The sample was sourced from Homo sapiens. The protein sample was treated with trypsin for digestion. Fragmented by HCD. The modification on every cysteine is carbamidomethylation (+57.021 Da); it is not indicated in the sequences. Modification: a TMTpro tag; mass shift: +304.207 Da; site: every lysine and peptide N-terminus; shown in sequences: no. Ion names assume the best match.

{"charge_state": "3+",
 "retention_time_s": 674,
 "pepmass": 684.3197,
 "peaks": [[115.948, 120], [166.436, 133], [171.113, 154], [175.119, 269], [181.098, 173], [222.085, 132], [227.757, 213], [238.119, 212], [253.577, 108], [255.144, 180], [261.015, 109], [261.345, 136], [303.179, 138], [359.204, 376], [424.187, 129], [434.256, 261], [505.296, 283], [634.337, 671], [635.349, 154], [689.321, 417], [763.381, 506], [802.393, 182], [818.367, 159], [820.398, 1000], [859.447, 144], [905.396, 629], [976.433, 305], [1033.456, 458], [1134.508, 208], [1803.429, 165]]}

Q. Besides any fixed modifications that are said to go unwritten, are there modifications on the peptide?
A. Modifications to report: none.

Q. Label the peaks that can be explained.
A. y1 (175.119) | y3 (359.204) | y6 (689.321) | y7 (818.367) | y8 (905.396) | y9 (976.433) | y10 (1033.456) | y11 (1134.508) | b1 (434.256) | b2 (505.296) | b3 (634.337) | b4 (763.381) | b5 (820.398) | y2-NH3 (255.144) | b5-H2O (802.393)

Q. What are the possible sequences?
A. EAEEGPTGASESQDSPR
Estimated confidence: high

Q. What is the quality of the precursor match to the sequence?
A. m/z (calc) = 684.3210; error = -1.9 ppm.

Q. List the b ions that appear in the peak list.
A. b1, b2, b3, b4 and b5.

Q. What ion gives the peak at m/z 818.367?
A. The peak at m/z 818.367 belongs to y7, i.e. the last 7 residues (ESQDSPR), charge 1+.